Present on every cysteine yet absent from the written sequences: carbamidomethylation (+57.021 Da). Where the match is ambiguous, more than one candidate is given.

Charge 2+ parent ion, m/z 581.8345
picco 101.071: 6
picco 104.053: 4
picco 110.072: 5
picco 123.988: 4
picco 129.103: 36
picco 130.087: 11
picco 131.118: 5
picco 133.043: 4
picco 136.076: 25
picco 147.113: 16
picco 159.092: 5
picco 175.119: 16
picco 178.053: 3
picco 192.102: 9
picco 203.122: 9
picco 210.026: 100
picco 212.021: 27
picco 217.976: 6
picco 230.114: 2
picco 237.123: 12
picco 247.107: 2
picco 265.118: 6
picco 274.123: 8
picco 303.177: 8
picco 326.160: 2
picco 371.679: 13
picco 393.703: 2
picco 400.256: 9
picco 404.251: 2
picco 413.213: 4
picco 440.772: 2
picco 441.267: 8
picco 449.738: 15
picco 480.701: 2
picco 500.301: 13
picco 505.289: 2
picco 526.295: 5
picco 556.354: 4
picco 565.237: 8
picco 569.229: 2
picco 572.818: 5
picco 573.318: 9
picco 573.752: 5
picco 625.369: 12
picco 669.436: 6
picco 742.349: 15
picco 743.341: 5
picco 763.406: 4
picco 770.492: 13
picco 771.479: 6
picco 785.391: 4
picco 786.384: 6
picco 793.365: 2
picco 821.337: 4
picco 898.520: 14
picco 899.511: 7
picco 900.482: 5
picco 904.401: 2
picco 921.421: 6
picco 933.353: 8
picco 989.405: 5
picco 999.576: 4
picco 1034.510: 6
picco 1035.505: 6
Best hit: YTQTLRPGVK (confidence 0.99)
Modifications: none | Precursor error: +3.3 ppm | Matched intensity: 33% | Stretches of unproven order: P7-V9
Explained peaks:
immonium Q	101.071
y1-H2O	129.103
y1-NH3	130.087
immonium Y	136.076
y1	147.113
a2	237.123
b2-H2O	247.107
b2	265.118
y4	400.256
y8-H2O++	440.772
y8-NH3++	441.267
y9++	500.301
y5	556.354
prec-H2O++	572.818
prec-NH3++	573.318
y6	669.436
b6	763.406
y7	770.492
y9	999.576

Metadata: Organism(s): Homo sapiens. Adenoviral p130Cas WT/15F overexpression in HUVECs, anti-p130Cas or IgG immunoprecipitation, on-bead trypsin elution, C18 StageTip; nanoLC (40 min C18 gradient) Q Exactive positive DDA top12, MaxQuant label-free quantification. Sample details: strain: HUVEC; material: endothelial cell lysate immunoprecipitate; treatment: VEGF; time: 30 min; extract: control IP (mouse IgG); method: nanoLC-MS/MS Q Exactive, label-free DDA. The fragments were produced by HCD.